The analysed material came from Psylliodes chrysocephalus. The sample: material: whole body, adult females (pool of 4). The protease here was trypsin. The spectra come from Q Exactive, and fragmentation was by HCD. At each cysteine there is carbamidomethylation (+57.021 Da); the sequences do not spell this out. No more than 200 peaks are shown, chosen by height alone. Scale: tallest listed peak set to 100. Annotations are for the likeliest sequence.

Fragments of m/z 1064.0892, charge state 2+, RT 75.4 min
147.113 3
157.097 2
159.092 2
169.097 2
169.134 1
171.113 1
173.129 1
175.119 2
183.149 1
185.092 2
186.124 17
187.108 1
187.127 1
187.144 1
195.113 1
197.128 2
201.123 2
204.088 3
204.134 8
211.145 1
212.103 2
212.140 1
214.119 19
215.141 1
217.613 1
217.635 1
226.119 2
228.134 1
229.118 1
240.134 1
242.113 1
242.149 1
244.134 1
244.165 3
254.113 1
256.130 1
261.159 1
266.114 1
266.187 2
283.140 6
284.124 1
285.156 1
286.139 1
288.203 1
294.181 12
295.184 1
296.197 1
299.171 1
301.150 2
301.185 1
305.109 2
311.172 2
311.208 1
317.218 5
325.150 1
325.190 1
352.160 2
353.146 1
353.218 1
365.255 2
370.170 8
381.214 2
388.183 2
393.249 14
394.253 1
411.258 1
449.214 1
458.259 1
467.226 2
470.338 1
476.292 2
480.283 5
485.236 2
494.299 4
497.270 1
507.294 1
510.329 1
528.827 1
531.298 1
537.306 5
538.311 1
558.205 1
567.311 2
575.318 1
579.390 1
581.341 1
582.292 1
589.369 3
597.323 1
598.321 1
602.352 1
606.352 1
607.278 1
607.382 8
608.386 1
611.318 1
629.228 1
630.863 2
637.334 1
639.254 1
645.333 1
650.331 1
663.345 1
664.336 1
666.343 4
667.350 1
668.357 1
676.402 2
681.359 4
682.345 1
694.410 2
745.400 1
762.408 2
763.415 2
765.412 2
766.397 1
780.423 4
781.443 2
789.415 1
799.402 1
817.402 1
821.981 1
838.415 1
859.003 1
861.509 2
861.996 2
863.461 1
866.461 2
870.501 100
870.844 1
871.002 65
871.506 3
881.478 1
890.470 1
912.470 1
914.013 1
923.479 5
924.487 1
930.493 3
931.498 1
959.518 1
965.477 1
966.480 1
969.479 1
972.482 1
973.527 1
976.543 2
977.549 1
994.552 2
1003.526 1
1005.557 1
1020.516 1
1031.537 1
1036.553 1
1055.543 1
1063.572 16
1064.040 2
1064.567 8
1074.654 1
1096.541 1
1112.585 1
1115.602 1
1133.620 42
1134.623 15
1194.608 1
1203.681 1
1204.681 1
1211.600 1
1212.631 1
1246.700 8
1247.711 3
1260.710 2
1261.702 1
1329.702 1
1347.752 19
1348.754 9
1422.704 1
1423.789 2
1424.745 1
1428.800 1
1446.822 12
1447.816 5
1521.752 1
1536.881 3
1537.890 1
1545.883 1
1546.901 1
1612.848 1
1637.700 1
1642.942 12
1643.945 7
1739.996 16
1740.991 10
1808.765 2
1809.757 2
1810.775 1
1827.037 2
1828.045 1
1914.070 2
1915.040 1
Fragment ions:
- 147.113: y1+
- 157.097: SP-CO internal
- 169.134: PV-CO internal
- 171.113: LG internal
- 173.129: VT-CO internal
- 183.149: LP-CO internal
- 185.092: SP internal
- 186.124: a2+
- 187.108: y2-NH3+
- 187.127: a2+ isotope
- 187.144: TL-CO internal
- 195.113: PP internal
- 197.128: PV internal
- 201.123: VT internal
- 204.134: y2+
- 211.145: LP internal
- 214.119: b2+
- 215.141: TL internal
- 229.118: VE internal
- 283.140: b3-H2O+
- 284.124: b3-NH3+
- 286.139: VEG internal
- 294.181: PPV internal
- 295.184: PPV internal isotope
- 296.197: PVV internal
- 301.150: b3+
- 317.218: y3+
- 370.170: b4-H2O+
- 381.214: SPPV internal
- 388.183: b4+
- 393.249: PPVV internal
- 394.253: PPVV internal isotope
- 411.258: VTLP internal
- 467.226: b5-H2O+
- 480.283: y4+
- 485.236: b5+
- 494.299: PPVVT internal
- 510.329: PVVTL internal
- 537.306: y5+
- 538.311: y5+ isotope
- 567.311: y11++
- 582.292: b6+
- 597.323: PLGTVE internal
- 598.321: PLGTVE internal isotope
- 607.382: PPVVTL internal
- 608.386: PPVVTL internal isotope
- 663.345: b7-H2O+
- 664.336: b7-NH3+
- 666.343: y6+
- 667.350: y6+ isotope
- 681.359: b7+
- 762.408: b8-H2O+
- 763.415: b8-H2O+ isotope
- 765.412: y7+
- 780.423: b8+
- 821.981: y16++
- 861.996: y17-NH3++
- 863.461: b9-H2O+
- 866.461: y8+
- 870.501: y17++
- 871.002: y17++ isotope
- 871.506: y17++ 2nd isotope
- 881.478: b9+
- 914.013: y18++
- 923.479: y9+
- 924.487: y9+ isotope
- 976.543: b10-H2O+
- 977.549: b10-H2O+ isotope
- 994.552: b10+
- 1115.602: y11-H2O+
- 1133.620: y11+
- 1134.623: y11+ isotope
- 1246.700: y12+
- 1247.711: y12+ isotope
- 1347.752: y13+
- 1348.754: y13+ isotope
- 1428.800: y14-H2O+
- 1446.822: y14+
- 1447.816: y14+ isotope
- 1545.883: y15+
- 1642.942: y16+
- 1643.945: y16+ isotope
- 1739.996: y17+
- 1740.991: y17+ isotope
- 1827.037: y18+
- 1828.045: y18+ isotope
- 1914.070: y19+
Best hit: NVSSPPVVTLPLGTVEGYIGK
Assignment confidence: 99%
Elemental formula: C97H159N23O30
Error: +0.7 ppm
Cleavages seen: 18 of 20
Observed mass: 2126.164 Da